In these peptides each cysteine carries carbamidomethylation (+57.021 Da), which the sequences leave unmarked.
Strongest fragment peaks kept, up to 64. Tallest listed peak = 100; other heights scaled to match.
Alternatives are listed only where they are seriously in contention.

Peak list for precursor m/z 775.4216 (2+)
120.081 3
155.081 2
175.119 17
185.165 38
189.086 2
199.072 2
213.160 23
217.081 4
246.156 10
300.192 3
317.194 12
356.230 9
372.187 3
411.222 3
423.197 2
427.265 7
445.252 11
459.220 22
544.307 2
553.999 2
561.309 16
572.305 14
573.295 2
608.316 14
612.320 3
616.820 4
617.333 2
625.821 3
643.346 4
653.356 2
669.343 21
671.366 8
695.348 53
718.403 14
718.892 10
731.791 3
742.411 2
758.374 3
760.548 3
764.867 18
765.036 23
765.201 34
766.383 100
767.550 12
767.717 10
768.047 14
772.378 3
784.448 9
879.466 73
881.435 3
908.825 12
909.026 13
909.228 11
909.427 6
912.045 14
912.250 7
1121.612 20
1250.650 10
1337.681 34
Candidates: {"LVSEK[GG]LASYQAAR": "firm, 99%"}
Modifications: a diglycine remnant of ubiquitin on K5 | Mass error: +1.7 ppm | Intensity explained: 68% | Backbone bonds with an ion: 11 of 12 | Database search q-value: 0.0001 | Precursor neutral mass: 1548.829 Da | Order taken from the database: L1-V2
Ions assigned: 766.383 is y7, 879.466 is y8, 695.348 is y6, 185.165 is a2, 1337.681 is y11, 213.160 is b2, 459.220 is int SEK[GG], 669.343 is y11²⁺, 1121.612 is y9, 175.119 is y1, 561.309 is y9²⁺, 572.305 is int SEK[GG]L, 608.316 is y5, 317.194 is y3, 445.252 is y4, 1250.650 is y10, 246.156 is y2, 356.230 is int K[GG]L, 671.366 is b5, 427.265 is int K[GG]LA, 616.820 is y10-H2O²⁺, 217.081 is int SE, 300.192 is b3, 411.222 is b4-H2O, 372.187 is int EK[GG], 653.356 is b5-H2O, 617.333 is b10²⁺, 189.086 is int SE-CO, 199.072 is int SE-H2O

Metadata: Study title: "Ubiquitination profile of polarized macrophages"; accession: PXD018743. The sample was obtained from Mus musculus. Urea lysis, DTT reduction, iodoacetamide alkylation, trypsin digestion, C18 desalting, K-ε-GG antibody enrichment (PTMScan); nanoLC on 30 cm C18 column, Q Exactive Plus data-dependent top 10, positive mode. Sample details: material: macrophages; treatment: interleukin-4; extract: K-ε-GG ubiquitin remnant peptide enrichment. The enzyme used for digestion was trypsin. Frag. method: HCD.